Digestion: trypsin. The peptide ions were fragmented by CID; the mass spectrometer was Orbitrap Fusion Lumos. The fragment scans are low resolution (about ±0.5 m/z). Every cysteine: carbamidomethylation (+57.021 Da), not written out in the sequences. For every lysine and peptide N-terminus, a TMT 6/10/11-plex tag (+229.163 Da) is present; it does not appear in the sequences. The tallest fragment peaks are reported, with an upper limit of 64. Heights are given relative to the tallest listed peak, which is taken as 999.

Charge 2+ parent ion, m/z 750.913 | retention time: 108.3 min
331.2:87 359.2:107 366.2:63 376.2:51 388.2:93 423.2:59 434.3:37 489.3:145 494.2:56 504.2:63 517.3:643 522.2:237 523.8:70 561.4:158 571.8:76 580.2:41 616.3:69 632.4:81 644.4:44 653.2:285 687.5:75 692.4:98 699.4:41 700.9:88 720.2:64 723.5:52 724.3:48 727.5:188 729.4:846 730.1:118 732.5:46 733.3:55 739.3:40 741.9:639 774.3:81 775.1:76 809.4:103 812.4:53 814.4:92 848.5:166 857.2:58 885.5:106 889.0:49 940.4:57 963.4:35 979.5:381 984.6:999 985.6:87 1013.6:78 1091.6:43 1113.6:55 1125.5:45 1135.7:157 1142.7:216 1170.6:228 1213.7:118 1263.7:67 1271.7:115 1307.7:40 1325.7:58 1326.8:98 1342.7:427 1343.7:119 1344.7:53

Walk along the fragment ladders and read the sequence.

The precursor has m/z 750.913 and charge 2+, which gives a neutral mass of 1499.811 Da.

y ions read from the C-terminal end; the starting point is water plus a proton (19.018):
y ion 359.2: +340.2 = a gap (residues unknown)
y ion 616.3: +257.1 = perhaps A + W, or C(+57.02) + P, or E + Q, or R + T (order unknown)
y ion 687.5: +71.2 = A
y ion 774.3: +86.8 = S
y ion 984.6: +210.3 = perhaps L/I + P (order unknown)
y ion 1113.6: +129.0 = E
y ion 1170.6: +57.0 = G
Delta (MH+ - last y): 330.2 = T with the terminal +229.16

From the N-terminus, the b series, with one proton (1.007) as its origin:
b1 331.2: +330.2 = T with the terminal +229.16
b2 388.2: +57.0 = G
b3 517.3: +129.1 = E
b5 727.5: +210.2 = perhaps L/I + P (order unknown)
b6 814.4: +86.9 = S
b7 885.5: +71.1 = A
b8 1013.6: +128.1 = Q
b9 1142.7: +129.1 = E
b10 1213.7: +71.0 = A
b11 1326.8: +113.1 = L/I
The whole peptide (MH+ - H2O) lies 156.0 above the last b ion, matching R

What the steps support is TGE[210.2]SAQEALR; they leave the rest open. Read L as L or I.

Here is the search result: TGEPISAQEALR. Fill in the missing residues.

PI weighs 210.137, for the gap of 210.2.
The peptide's calculated mass is 1499.815 Da.

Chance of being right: 99%
Peak annotations:
- b_1, 331.2
- y_3, 359.2
- b_2, 388.2
- a_3, 489.3
- b_3, 517.3
- y_5, 616.3
- y_6, 687.5
- a_5, 699.4
- b_5, 727.5
- precursor-H2O(2+), 741.9
- y_7, 774.3
- b_6, 814.4
- b_7, 885.5
- y_9, 984.6
- y_9+i, 985.6
- b_8, 1013.6
- y_10, 1113.6
- b_9-NH3, 1125.5
- b_9, 1142.7
- y_11, 1170.6
- b_10, 1213.7
- b_11, 1326.8